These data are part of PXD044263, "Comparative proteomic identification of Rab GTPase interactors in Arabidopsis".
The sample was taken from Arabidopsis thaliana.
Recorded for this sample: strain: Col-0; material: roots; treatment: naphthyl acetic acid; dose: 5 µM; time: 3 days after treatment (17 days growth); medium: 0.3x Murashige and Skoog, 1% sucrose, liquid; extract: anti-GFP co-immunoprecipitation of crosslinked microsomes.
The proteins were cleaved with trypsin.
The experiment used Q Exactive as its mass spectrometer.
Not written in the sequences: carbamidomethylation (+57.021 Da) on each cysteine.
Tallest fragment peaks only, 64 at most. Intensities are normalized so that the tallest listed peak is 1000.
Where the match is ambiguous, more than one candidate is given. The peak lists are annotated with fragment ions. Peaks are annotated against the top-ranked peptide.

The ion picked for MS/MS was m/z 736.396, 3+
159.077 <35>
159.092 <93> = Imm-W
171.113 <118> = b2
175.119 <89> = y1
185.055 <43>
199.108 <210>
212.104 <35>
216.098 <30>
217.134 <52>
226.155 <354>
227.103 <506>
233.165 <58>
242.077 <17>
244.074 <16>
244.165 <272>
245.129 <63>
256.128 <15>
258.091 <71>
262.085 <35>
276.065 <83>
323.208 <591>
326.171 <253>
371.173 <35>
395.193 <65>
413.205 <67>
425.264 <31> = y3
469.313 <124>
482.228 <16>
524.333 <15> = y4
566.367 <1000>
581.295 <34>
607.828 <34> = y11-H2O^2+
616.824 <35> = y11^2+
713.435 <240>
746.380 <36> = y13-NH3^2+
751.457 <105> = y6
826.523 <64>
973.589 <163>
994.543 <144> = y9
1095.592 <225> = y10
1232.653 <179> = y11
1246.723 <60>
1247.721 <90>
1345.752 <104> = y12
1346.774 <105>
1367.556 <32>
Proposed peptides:
* GIASALWYLHTGADQVVLHR (probable)
Calculated mass: 2206.1647 Da
Share of listed intensity explained: 20%
Cleavages seen: 9 of 19
Neutral mass: 2206.166 Da